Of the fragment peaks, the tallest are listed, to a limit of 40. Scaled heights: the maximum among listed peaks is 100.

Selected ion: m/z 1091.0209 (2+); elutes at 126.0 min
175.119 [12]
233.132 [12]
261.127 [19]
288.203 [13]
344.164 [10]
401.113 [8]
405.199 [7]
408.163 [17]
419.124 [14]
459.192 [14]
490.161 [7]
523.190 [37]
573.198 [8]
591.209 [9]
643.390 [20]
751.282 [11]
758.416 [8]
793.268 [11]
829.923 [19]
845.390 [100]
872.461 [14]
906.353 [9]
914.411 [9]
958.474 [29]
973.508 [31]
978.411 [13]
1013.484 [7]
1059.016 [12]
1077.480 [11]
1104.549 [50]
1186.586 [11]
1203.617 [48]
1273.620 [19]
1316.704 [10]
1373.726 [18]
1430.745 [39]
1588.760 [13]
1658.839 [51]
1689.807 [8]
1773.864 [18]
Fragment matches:
175.119 y1
233.132 a2
261.127 b2
288.203 y2
344.164 b3-CH4SO
408.163 b3
459.192 b4-CH4SO
523.190 b4
643.390 y6
751.282 b6
758.416 y7
829.923 y16^2+
872.461 y8
914.411 b9-CH4SO
973.508 y9
978.411 b9
1013.484 b10-CH4SO
1059.016 p-CH4SO^2+
1077.480 b10
1104.549 y10
1186.586 y11-NH3
1203.617 y11
1316.704 y12
1373.726 y13
1430.745 y14
1658.839 y16
1773.864 y17
First choice: M[Oxidation]LM[Oxidation]DPMGGIVMTNDGNAILR
Confidence: 0.99
Monoisotopic mass: 2180.0098 Da
Precursor mass error: +8.0 ppm
Cleavages seen: 14 of 19
Protein match: T-complex protein 1 subunit gamma (CCT3, P48605)
Protein's organism: Drosophila melanogaster
Stretches of unproven order: M1-L2, P5-M6, G15-I18

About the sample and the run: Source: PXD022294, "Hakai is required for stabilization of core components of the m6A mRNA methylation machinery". Derived from Drosophila melanogaster. Experimental condition: strain: S2R+; material: cells; silac mix: Hakai knockdown (heavy) vs lacZ control knockdown (light), forward. The protein sample was treated with trypsin for digestion. Which instrument and fragmentation? Q Exactive Plus and HCD.